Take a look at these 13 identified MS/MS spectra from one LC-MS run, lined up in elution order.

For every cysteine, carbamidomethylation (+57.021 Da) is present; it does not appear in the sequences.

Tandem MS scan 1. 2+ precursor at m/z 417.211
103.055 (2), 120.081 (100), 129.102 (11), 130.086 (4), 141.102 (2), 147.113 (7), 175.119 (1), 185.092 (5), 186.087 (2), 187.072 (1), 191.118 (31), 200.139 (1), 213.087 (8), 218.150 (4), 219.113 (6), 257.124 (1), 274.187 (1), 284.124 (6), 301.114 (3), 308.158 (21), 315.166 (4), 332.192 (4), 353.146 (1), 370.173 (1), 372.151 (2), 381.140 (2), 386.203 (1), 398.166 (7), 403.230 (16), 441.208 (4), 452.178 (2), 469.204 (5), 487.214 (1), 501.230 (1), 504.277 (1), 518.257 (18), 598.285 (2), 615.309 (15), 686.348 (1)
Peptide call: FAPDANAK
Estimated confidence: firm, 99%
Alternative assignments: none found
Peak identities:
120.081 Imm-F
129.102 y1-H2O
130.086 y1-NH3
147.113 y1
185.092 int PD-CO
186.087 int AN
187.072 int DA
191.118 a2
200.139 y2-H2O
213.087 int PD
218.150 y2
219.113 b2
257.124 int ANA
284.124 int APD
301.114 int DAN
308.158 y6 2+
315.166 y3-NH3
332.192 y3
372.151 int DANA
386.203 y4-NH3
398.166 int PDAN
403.230 y4
469.204 int PDANA
501.230 y5-NH3
518.257 y5
598.285 y6-NH3
615.309 y6
686.348 y7

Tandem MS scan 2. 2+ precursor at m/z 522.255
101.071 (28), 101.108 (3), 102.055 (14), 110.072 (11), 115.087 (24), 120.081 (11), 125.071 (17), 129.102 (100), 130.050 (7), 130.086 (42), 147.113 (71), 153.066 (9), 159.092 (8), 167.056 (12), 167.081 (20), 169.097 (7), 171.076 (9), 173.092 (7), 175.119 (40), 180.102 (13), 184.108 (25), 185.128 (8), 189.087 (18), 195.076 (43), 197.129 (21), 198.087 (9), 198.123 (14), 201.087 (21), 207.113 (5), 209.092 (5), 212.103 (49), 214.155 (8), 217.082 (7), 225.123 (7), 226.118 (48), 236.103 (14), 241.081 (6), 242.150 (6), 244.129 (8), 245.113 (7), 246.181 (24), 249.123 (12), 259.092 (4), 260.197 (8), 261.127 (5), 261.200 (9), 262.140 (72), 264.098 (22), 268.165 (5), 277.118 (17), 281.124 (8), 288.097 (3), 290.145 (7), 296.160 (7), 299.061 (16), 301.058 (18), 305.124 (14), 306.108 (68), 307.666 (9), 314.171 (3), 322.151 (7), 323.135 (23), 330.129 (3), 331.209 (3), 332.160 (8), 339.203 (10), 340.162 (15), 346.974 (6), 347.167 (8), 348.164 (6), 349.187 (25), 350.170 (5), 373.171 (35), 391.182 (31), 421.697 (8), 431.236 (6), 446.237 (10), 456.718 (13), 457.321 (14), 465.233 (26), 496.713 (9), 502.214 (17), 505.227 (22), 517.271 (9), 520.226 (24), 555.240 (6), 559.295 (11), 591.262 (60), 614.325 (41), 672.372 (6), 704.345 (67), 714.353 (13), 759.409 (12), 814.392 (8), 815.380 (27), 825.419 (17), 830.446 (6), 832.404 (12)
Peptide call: NPQLAEEDK
Estimated confidence: firm, 99%
Alternative assignments: none found
Peak identities:
101.071 Imm-Q
101.108 Imm-K
102.055 Imm-E
129.102 y1-H2O
130.086 y1-NH3
147.113 y1
184.108 a2
195.076 b2-NH3
212.103 b2
244.129 y2-H2O
245.113 y2-NH3
262.140 y2
296.160 int LAE-H2O
314.171 int LAE
322.151 b3-H2O
323.135 b3-NH3
330.129 int AEE
339.203 int PQL
340.162 b3
373.171 y3-H2O
391.182 y3
456.718 y8-NH3 2+
465.233 y8 2+
502.214 y4-H2O
520.226 y4
591.262 y5
704.345 y6
814.392 y7-H2O
815.380 y7-NH3
832.404 y7

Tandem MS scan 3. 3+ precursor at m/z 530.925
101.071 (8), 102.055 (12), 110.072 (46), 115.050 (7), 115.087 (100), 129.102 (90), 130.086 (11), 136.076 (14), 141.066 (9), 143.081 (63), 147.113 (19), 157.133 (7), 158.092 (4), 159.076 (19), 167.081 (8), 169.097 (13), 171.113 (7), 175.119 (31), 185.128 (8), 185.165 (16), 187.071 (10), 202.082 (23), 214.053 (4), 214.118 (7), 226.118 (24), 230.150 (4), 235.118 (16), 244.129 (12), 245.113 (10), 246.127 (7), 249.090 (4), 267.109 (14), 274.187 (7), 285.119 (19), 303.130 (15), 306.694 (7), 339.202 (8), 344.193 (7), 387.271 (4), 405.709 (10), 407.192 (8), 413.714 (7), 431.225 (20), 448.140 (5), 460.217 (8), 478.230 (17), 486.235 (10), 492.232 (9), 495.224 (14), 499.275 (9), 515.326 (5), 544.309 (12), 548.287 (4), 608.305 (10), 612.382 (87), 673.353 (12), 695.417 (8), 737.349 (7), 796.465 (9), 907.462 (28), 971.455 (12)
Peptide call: AAADKYPHEISGGM[Oxidation]K
Estimated confidence: firm, 99%
Alternative assignments: none found
Peak identities:
102.055 Imm-E
110.072 Imm-H
115.087 a2
129.102 y1-H2O
130.086 y1-NH3
136.076 Imm-Y
143.081 b2
147.113 y1
202.082 int SGG
214.118 b3
230.150 y2-CH4SO
344.193 y4-CH4SO
407.192 int DKY
431.225 y5-CH4SO
478.230 int ADKY
486.235 y9 2+
492.232 b9 2+
495.224 y5
544.309 y6-CH4SO
608.305 y6
673.353 y7-CH4SO
737.349 y7
907.462 y9-CH4SO
971.455 y9

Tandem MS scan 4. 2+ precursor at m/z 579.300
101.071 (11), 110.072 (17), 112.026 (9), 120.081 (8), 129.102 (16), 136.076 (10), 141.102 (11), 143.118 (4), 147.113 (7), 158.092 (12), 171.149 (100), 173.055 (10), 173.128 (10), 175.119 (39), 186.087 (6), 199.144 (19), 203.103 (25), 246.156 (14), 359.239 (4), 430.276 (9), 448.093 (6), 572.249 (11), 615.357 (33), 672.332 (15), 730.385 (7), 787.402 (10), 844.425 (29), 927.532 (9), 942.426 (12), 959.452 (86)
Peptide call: VVDGGDGQALAR
Estimated confidence: firm, 99%
Alternative assignments: none found
Peak identities:
101.071 Imm-Q
158.092 y1-NH3
171.149 a2
173.055 int DG
175.119 y1
186.087 int GQ
199.144 b2
246.156 y2
359.239 y3
430.276 y4
615.357 y6
730.385 y7
787.402 y8
844.425 y9
942.426 y10-NH3
959.452 y10

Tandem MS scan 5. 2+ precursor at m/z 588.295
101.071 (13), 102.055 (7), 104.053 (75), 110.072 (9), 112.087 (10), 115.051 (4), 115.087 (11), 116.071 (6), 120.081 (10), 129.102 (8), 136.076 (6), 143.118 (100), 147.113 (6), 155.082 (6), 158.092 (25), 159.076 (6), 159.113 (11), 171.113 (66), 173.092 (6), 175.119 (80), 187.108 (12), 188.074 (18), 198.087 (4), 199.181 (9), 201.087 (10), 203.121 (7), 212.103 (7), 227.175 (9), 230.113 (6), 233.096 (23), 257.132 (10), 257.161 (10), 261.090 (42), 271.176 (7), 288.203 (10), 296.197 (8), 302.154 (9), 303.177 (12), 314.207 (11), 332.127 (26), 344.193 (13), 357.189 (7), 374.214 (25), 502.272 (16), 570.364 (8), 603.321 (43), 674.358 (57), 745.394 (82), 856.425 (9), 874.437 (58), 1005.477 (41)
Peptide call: AVMEAATQAGAR
Estimated confidence: firm, 99%
Alternative assignments: none found
Peak identities:
101.071 Imm-Q
102.055 Imm-E
104.053 Imm-M
112.087 Imm-R-NH3
143.118 a2
155.082 int AT-H2O
158.092 y1-NH3
171.113 b2
173.092 int AT
175.119 y1
201.087 int EA
212.103 int TQ-H2O
230.113 int TQ
233.096 int ME-CO
261.090 int ME
302.154 b3
303.177 y3
332.127 int MEA
357.189 y4-NH3
374.214 y4
502.272 y5
603.321 y6
674.358 y7
745.394 y8
856.425 y9-H2O
874.437 y9
1005.477 y10

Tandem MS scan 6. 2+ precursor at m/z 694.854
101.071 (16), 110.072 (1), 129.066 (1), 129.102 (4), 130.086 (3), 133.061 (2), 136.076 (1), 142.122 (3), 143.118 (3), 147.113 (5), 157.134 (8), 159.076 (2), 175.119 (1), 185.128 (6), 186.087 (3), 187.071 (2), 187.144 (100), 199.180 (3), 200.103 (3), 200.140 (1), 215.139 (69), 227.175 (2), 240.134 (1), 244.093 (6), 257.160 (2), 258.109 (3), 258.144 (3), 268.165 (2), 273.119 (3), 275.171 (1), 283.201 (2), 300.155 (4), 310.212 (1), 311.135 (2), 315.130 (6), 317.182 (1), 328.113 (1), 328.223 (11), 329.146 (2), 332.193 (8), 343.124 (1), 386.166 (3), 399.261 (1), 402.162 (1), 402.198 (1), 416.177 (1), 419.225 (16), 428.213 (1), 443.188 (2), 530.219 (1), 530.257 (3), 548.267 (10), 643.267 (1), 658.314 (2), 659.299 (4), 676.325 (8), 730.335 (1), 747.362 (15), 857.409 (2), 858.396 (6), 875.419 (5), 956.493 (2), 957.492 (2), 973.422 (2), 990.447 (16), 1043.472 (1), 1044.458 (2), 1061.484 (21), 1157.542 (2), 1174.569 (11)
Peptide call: TLLADQAQESGQK
Estimated confidence: firm, 99%
Alternative assignments: none found
Peak identities:
101.071 Imm-Q
129.102 y1-H2O
130.086 y1-NH3
147.113 y1
157.134 int LA-CO
159.076 int AD-CO
185.128 int LA
186.087 int GQ
187.071 int AD
187.144 a2
199.180 int LL-CO
200.103 int QA
215.139 b2
227.175 int LL
244.093 int DQ
257.160 y2-H2O
258.109 int QE
258.144 y2-NH3
273.119 int SGQ
275.171 y2
300.155 int LAD
310.212 b3-H2O
311.135 int AQE-H2O
315.130 int ADQ
328.223 b3
329.146 int AQE
332.193 y3
386.166 int ADQA
399.261 b4
402.162 int QESG
402.198 y4-NH3
416.177 int AQES
419.225 y4
428.213 int LADQ
443.188 int DQAQ
530.257 y5-H2O
548.267 y5
658.314 y6-H2O
659.299 y6-NH3
676.325 y6
730.335 y7-NH3
747.362 y7
857.409 y8-H2O
858.396 y8-NH3
875.419 y8
973.422 y9-NH3
990.447 y9
1043.472 y10-H2O
1044.458 y10-NH3
1061.484 y10
1157.542 y11-NH3
1174.569 y11

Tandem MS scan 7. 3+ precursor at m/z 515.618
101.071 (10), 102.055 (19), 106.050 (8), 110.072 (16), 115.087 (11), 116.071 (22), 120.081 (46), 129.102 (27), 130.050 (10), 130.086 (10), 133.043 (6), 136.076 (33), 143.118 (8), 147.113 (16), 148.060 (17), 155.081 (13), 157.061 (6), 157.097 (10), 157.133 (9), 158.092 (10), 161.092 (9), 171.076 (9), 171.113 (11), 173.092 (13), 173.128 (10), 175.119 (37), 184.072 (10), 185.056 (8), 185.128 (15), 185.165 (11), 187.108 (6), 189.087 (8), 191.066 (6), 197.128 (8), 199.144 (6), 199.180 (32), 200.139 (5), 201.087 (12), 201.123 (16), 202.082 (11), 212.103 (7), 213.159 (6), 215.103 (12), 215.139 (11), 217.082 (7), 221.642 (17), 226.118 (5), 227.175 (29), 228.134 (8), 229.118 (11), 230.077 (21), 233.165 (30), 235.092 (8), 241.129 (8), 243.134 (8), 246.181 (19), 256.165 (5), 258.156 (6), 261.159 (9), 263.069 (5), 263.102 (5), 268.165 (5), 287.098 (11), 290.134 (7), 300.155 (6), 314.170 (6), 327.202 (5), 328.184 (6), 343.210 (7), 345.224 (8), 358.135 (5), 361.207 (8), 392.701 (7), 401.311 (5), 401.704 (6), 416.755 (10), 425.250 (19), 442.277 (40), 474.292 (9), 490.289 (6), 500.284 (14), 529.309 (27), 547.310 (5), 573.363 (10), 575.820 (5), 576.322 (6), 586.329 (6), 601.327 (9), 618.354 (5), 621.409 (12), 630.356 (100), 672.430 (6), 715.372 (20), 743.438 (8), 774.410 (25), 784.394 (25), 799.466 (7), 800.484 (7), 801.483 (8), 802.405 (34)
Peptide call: TRLETNSITSPGLR
Estimated confidence: firm, 99%
Alternative assignments: none found
Peak identities:
102.055 Imm-E
158.092 y1-NH3
175.119 y1
221.642 y4 2+
241.129 b2-NH3
258.156 b2
268.165 int PGL
345.224 y3
392.701 b7-H2O 2+
401.704 b7 2+
425.250 y4-NH3
442.277 y4
500.284 b4
529.309 y5
601.327 b5
630.356 y6
715.372 b6
743.438 y7
774.410 a7
784.394 b7-H2O
802.405 b7

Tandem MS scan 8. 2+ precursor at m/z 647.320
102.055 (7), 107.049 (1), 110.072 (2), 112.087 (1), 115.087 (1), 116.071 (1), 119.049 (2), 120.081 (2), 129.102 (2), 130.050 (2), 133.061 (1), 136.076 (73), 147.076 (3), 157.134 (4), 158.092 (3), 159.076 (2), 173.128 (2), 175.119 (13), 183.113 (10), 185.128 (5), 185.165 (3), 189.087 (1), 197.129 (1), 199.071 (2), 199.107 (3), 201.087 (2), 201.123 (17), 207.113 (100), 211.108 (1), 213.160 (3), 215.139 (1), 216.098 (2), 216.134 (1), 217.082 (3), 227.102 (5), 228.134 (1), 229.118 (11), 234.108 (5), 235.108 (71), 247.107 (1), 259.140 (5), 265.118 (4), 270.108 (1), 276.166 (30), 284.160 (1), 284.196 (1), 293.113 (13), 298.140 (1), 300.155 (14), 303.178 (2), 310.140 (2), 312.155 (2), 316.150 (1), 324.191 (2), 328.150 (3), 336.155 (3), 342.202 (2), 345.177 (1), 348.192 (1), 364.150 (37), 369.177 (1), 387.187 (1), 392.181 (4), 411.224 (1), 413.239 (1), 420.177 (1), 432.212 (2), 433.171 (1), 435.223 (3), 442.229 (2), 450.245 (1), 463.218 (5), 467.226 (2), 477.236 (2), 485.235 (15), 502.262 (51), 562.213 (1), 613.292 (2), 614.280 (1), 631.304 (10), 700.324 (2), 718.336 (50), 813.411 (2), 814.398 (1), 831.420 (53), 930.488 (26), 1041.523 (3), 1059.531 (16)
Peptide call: AYEVLSEPETR
Estimated confidence: firm, 99%
Alternative assignments: none found
Peak identities:
102.055 Imm-E
112.087 Imm-R-NH3
136.076 Imm-Y
158.092 y1-NH3
173.128 int LS-CO
175.119 y1
183.113 int LS-H2O
185.165 int VL-CO
189.087 int SE-CO
199.071 int SE-H2O
199.107 int EP-CO
201.123 int LS
207.113 a2
211.108 int EV-H2O
213.160 int VL
217.082 int SE
227.102 int EP
229.118 int EV
235.108 b2
259.140 y2-NH3
265.118 int YE-CO
276.166 y2
293.113 int YE
310.140 int PET-H2O
324.191 int EVL-H2O
328.150 int PET
336.155 a3
342.202 int EVL
364.150 b3
392.181 int YEV
435.223 a4
463.218 b4
485.235 y4-NH3
502.262 y4
613.292 y5-H2O
614.280 y5-NH3
631.304 y5
700.324 y6-H2O
718.336 y6
813.411 y7-H2O
814.398 y7-NH3
831.420 y7
930.488 y8
1041.523 y9-H2O
1059.531 y9

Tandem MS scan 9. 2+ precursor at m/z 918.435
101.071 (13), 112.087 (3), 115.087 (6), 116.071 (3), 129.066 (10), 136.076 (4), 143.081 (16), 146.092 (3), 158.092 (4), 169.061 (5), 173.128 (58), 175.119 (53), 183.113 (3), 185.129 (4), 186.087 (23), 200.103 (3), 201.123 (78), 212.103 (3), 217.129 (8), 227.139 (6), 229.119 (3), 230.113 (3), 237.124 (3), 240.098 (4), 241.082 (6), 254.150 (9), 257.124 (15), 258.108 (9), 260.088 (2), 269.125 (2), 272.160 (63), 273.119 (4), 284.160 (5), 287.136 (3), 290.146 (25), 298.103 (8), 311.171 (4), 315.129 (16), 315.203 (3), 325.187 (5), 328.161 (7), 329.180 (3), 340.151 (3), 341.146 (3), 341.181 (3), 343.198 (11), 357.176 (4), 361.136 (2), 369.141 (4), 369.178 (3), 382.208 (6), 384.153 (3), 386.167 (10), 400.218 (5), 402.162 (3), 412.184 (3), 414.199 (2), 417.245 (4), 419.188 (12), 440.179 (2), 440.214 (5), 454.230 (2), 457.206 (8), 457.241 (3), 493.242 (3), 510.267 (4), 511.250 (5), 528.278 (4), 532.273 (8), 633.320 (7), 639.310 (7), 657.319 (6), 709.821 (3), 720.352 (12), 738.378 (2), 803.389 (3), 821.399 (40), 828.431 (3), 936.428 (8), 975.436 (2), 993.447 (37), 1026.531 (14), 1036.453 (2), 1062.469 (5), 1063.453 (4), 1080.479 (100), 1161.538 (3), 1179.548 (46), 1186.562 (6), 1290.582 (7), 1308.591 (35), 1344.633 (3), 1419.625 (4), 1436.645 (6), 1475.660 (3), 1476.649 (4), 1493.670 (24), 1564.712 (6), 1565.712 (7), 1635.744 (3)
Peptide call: SLAAGQEVSGDTSTLEDR
Estimated confidence: firm, 99%
Alternative assignments: none found
Peak identities:
101.071 Imm-Q
112.087 Imm-R-NH3
115.087 int AA-CO
129.066 int AG
143.081 int AA
158.092 y1-NH3
173.128 a2
175.119 y1
183.113 b2-H2O
185.129 int LA
186.087 int GQ
200.103 int AAG
201.123 b2
229.119 int EV
230.113 int QE-CO
240.098 int QE-H2O
254.150 b3-H2O
257.124 int AGQ
258.108 int QE
260.088 int SGD
272.160 b3
273.119 y2-NH3
290.146 y2
315.129 int GQE
315.203 a4
325.187 b4-H2O
328.161 int AAGQ
343.198 b4
357.176 int QEV
361.136 int SGDT
382.208 b5-H2O
386.167 int AGQE
400.218 b5
402.162 y3-NH3
414.199 int GQEV
419.188 y3
510.267 b6-H2O
511.250 b6-NH3
528.278 b6
532.273 y4
633.320 y5
639.310 b7-H2O
657.319 b7
709.821 y13-H2O 2+
720.352 y6
738.378 b8-H2O
803.389 y7-H2O
821.399 y7
936.428 y8
975.436 y9-H2O
993.447 y9
1062.469 y10-H2O
1063.453 y10-NH3
1080.479 y10
1161.538 y11-H2O
1179.548 y11
1290.582 y12-H2O
1308.591 y12
1419.625 y13-NH3
1436.645 y13
1475.660 y14-H2O
1476.649 y14-NH3
1493.670 y14
1564.712 y15
1565.712 y15 13C
1635.744 y16

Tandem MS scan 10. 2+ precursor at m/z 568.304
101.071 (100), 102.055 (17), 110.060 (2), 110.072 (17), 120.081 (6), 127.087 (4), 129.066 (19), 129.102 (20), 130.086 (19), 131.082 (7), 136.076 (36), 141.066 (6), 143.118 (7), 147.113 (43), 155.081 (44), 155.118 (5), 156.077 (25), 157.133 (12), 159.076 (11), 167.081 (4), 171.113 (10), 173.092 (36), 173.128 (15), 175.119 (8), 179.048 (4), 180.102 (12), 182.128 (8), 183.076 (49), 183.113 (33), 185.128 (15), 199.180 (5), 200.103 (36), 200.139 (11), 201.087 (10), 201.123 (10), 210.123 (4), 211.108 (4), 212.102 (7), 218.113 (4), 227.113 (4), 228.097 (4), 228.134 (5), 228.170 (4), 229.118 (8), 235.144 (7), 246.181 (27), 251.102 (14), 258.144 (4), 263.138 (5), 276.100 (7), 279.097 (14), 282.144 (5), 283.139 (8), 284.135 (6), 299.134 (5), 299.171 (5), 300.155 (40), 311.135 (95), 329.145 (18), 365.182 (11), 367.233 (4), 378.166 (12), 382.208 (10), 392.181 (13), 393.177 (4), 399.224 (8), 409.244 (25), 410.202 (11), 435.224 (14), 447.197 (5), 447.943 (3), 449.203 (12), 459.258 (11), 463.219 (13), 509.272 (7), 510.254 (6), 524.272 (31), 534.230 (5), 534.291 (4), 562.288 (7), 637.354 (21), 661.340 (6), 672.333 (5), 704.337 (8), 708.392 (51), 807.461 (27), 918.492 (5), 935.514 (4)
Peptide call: EAQVAIDYVK
Estimated confidence: firm, 99%
Alternative assignments: none found
Peak identities:
101.071 Imm-Q
102.055 a1
129.102 y1-H2O
130.086 y1-NH3
136.076 Imm-Y
143.118 int VA-CO
147.113 y1
157.133 int AI-CO
171.113 int VA
173.092 a2
183.076 b2-H2O
185.128 int AI
200.103 int AQ
200.139 int QV-CO
201.087 b2
201.123 int ID-CO
228.134 int QV
228.170 y2-H2O
229.118 int ID
235.144 int YV-CO
246.181 y2
251.102 int DY-CO
263.138 int YV
279.097 int DY
299.171 int AQV
300.155 int AID
311.135 b3-H2O
329.145 b3
378.166 int DYV
392.181 int IDY
399.224 int VAID
409.244 y3
410.202 b4-H2O
459.258 y8-H2O 2+
463.219 int AIDY
524.272 y4
637.354 y5
708.392 y6
807.461 y7
918.492 y8-NH3
935.514 y8

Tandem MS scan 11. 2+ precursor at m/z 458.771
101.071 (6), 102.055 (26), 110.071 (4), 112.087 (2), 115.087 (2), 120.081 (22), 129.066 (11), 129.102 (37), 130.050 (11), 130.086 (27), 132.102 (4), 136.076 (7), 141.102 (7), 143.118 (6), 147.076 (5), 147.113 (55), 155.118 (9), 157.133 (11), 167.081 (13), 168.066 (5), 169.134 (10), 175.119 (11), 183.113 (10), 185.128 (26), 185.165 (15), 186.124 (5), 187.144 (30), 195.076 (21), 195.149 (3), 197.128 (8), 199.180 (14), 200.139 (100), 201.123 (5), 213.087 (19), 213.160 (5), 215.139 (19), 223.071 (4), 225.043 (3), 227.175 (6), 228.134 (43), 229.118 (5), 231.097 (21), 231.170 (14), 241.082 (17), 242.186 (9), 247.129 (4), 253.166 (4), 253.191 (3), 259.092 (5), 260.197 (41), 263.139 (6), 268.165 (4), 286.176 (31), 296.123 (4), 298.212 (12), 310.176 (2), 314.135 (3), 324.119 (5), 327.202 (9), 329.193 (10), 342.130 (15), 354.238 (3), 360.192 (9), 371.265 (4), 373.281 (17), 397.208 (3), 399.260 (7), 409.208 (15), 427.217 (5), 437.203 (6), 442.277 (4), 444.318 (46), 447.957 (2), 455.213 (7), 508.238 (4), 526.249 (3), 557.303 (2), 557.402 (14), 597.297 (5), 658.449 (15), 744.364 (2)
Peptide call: EETLALLK
Estimated confidence: firm, 99%
Alternative assignments: none found
Peak identities:
102.055 a1
129.102 y1-H2O
130.086 y1-NH3
147.113 y1
231.097 a2
241.082 b2-H2O
242.186 y2-H2O
259.092 b2
260.197 y2
268.165 int TLA-H2O
286.176 int TLA
298.212 int LAL
342.130 b3-H2O
373.281 y3
399.260 int TLAL
444.318 y4
455.213 b4-H2O
526.249 b5-H2O
557.402 y5
658.449 y6

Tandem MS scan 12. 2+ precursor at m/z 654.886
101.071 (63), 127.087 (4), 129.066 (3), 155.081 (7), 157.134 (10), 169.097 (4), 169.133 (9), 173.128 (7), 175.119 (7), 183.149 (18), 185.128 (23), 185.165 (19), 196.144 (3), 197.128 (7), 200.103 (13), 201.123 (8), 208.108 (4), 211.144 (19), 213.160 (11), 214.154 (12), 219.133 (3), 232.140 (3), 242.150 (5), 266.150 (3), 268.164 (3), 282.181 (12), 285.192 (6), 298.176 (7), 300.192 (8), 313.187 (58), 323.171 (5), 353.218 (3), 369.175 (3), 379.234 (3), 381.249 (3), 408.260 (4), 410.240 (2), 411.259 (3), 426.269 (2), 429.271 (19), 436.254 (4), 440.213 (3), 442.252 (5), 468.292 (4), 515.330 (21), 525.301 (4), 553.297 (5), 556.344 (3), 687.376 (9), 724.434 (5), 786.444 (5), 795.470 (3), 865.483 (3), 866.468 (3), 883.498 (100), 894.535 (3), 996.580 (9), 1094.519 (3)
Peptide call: IAQIPVGDALVGR
Estimated confidence: firm, 99%
Alternative assignments: none found
Peak identities:
101.071 Imm-Q
157.134 a2
169.133 int PV-CO
175.119 y1
183.149 int IP-CO
185.128 b2
185.165 int LV-CO
197.128 int PV
200.103 int AQ
211.144 int IP
213.160 int LV
214.154 int QI-CO
232.140 y2
242.150 int QI
285.192 a3
313.187 b3
369.175 int PVGD
408.260 b4-H2O
410.240 int AQIP
426.269 b4
440.213 int PVGDA
442.252 y9 2+
515.330 y5
553.297 int PVGDAL
687.376 y7
786.444 y8
865.483 b9
866.468 y9-NH3
883.498 y9
996.580 y10

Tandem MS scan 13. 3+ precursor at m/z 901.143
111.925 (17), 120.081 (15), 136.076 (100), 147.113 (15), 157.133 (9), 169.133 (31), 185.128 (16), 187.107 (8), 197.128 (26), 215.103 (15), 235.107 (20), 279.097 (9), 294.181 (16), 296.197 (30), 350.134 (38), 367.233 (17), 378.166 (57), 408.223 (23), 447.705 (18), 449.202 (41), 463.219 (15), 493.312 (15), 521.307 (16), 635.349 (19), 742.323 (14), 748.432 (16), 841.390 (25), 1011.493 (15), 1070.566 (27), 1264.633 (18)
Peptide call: VDYAIPPVNINIQGPVAVVDTYTDK
Estimated confidence: good, 90%
Alternative assignments: none found
Peak identities:
136.076 Imm-Y
147.113 y1
157.133 int AI-CO
169.133 int PV-CO
185.128 int AI
187.107 a2
197.128 int PV
215.103 b2
235.107 int YA
279.097 int DY
294.181 int PPV
350.134 int DYA
367.233 int PVAV
378.166 b3
408.223 int PPVN
449.202 b4
463.219 int DYAI
521.307 int PPVNI
635.349 int PPVNIN
742.323 y6
841.390 y7
1011.493 y9
1070.566 y20 2+
1264.633 y12

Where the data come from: The biological material was derived from Synechococcus elongatus PCC 7942 = FACHB-805. Experimental condition: strain: PCC 7942; material: isolated thylakoid membranes; genotype: wild type; medium: BG11; treatment: growth light (40 µmol photons m-2 s-1); time: 14 days. Digested with trypsin. What were the spectra measured on? Q Exactive.